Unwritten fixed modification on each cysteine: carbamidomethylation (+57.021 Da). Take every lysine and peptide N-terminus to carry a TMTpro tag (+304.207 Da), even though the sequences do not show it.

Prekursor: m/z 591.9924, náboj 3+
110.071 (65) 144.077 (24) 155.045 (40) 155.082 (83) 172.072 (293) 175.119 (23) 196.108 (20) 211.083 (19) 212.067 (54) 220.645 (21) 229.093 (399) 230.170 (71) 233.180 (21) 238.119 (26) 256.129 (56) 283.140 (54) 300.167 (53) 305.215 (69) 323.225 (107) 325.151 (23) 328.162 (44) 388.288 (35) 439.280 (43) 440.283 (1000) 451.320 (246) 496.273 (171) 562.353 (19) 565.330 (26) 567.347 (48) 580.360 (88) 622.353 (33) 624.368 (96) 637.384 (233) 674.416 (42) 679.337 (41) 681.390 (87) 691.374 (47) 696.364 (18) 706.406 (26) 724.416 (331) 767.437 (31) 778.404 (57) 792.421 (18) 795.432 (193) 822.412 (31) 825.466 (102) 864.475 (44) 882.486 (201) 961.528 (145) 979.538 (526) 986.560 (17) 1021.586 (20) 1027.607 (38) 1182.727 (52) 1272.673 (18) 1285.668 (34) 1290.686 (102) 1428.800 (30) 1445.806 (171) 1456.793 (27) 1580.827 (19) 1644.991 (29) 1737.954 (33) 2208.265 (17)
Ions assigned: 238.12 is internal PGT-H2O, 256.13 is internal PGT, 305.22 is intact tag, 451.32 is y1, 562.35 is y2-H2O, 580.36 is y2, 637.38 is y3, 706.41 is y4-H2O, 724.42 is y4, 767.44 is a5, 778.40 is b5-NH3, 795.43 is b5, 825.47 is y5, 864.48 is y6-H2O, 882.49 is y6, 961.53 is y7-H2O, 979.54 is y7
Interpretation: NGGVYPGTSGEK (0.95)
Modified residues: only the fixed ones
Formula: C65[13C]14H126N16[15N]4O25
Calculated monoisotopic mass: 1772.9554 Da
Mass error: -0.0 ppm
Cleavages seen: 7 of 11
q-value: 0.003
Measured neutral mass: 1772.955 Da
Residues whose order the peaks leave open: N1-Y5

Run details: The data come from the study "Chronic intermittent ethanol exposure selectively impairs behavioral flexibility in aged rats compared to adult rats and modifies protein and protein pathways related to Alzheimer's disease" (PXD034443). This sample is of Rattus norvegicus origin. Conditions of this sample: material: hippocampus; time: young adult (8 weeks old at start); tmt mix: ethanol gavage and water gavage rats; fraction: 4. The proteins were cleaved with trypsin. Mass spectrometer used: Q Exactive HF.